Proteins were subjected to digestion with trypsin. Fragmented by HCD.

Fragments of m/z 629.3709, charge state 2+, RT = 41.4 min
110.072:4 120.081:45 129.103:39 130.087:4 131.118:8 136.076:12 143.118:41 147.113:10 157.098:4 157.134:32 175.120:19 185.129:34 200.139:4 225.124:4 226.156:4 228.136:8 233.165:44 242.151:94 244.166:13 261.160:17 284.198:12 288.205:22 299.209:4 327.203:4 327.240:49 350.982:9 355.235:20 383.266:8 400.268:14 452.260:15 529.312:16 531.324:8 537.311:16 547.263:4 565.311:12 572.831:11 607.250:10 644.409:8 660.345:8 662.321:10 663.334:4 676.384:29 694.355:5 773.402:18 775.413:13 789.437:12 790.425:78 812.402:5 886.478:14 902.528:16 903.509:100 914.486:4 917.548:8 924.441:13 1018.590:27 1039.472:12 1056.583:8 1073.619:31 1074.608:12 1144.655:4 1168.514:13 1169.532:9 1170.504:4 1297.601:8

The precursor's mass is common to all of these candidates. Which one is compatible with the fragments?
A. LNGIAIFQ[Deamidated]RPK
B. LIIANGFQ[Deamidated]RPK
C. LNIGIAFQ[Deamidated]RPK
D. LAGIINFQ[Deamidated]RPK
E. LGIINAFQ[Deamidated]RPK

D
b and y ions matched in the spectrum: 8 for A, 7 for B, 8 for C, 15 for D and 8 for E.

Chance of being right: 0.99
Assigned peaks: 120.081 (immonium F); 129.103 (y(1)-H2O); 130.087 (y(1)-NH3); 147.113 (y(1)); 157.134 (a(2)); 185.129 (b(2)); 200.139 (internal-IN-CO); 226.156 (y(2)-H2O); 228.136 (internal-IN); 242.151 (b(3)); 244.166 (y(2)); 284.198 (internal-GII); 327.240 (a(4)); 355.235 (b(4)); 400.268 (y(3)); 452.260 (y(7)++); 529.312 (y(4)); 537.311 (y(9)++); 547.263 (internal-NFQ[Deamidated]R); 572.831 (y(10)++); 676.384 (y(5)); 773.402 (y(6)-NH3); 790.425 (y(6)); 886.478 (y(7)-NH3); 903.509 (y(7)); 1056.583 (y(9)-NH3); 1073.619 (y(9)); 1144.655 (y(10))